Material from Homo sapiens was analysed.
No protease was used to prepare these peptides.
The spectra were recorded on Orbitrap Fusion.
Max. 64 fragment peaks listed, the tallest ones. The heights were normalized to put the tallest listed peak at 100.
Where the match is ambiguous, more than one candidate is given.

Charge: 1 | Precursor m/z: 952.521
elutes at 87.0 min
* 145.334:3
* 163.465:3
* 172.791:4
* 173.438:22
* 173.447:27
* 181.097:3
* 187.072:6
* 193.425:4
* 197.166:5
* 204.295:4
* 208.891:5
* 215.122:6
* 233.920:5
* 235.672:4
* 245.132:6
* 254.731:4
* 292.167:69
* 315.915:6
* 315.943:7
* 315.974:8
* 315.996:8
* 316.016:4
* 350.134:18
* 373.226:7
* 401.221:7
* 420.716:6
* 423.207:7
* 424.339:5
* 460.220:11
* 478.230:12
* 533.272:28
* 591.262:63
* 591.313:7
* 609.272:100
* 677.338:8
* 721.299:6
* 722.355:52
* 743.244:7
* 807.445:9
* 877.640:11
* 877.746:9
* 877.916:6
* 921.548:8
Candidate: GEYKMILV
Assignment confidence: high
Calculated mass: 951.5099 Da | Intensity explained: 58% | Bonds covered: 5 of 7 | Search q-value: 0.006 | Organism: Homo sapiens | Measured neutral mass: 951.514 Da
Identified fragments:
mz,ion
187.072,b2 +GE
350.134,b3 +Y
478.230,b4 +K
609.272,b5 +M
722.355,b6 +I
460.220,b4-H2O
591.262,b5-H2O
245.132,internal-MI
292.167,internal-YK
373.226,internal-KMI
423.207,internal-YKM